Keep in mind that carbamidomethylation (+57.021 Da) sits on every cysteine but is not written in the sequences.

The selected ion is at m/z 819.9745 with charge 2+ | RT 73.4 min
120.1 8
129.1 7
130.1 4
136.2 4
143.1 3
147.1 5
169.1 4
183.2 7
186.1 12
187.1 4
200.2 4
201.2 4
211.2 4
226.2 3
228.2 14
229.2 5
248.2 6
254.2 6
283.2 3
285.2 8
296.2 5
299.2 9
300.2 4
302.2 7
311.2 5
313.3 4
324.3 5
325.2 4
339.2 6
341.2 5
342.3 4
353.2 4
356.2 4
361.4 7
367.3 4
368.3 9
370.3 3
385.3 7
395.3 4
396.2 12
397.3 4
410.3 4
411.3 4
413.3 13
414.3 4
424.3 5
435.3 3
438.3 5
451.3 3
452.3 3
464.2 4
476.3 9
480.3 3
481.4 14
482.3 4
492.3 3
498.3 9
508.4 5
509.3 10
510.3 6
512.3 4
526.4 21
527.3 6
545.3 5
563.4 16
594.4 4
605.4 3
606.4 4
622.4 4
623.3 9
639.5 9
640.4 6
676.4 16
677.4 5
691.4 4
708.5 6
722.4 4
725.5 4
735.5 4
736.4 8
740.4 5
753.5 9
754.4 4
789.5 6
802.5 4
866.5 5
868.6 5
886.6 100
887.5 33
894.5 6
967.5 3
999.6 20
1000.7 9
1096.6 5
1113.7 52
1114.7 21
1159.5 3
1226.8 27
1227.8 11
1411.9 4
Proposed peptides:
- GGIGQINLPILSDLTK (confidence 0.99)
Mods: none
Error: -0.5 ppm
Share of listed intensity explained: 65%
Backbone bonds with an ion: 13 of 15
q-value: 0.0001
Order taken from the database: G1-I3
Assignments:
129.1: y1-H2O
147.1: y1
200.2: a3
228.2: b3
248.2: y2
285.2: b4
361.4: y3
385.3: a5
395.3: b5-H2O
396.2: b5-NH3
397.3: b5-NH3 13C
413.3: b5
414.3: b5 13C
476.3: y4
498.3: a6
508.4: b6-H2O
509.3: b6-NH3
526.4: b6
527.3: b6 13C
545.3: y5-H2O
563.4: y5
622.4: b7-H2O
623.3: b7-NH3
640.4: b7
676.4: y6
677.4: y6 13C
725.5: a8
735.5: b8-H2O
736.4: b8-NH3
753.5: b8
754.4: b8 13C
789.5: y7
868.6: y8-H2O
886.6: y8
887.5: y8 13C
999.6: y9
1000.7: y9 13C
1113.7: y10
1114.7: y10 13C
1226.8: y11
1227.8: y11 13C
1411.9: y13

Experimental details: The biological material was derived from Exaiptasia diaphana. Digestion enzyme: trypsin. Mass spectrometer: Orbitrap Fusion Lumos. Fragmentation method: HCD. Low-resolution MS/MS; allow 0.5 m/z on fragment masses.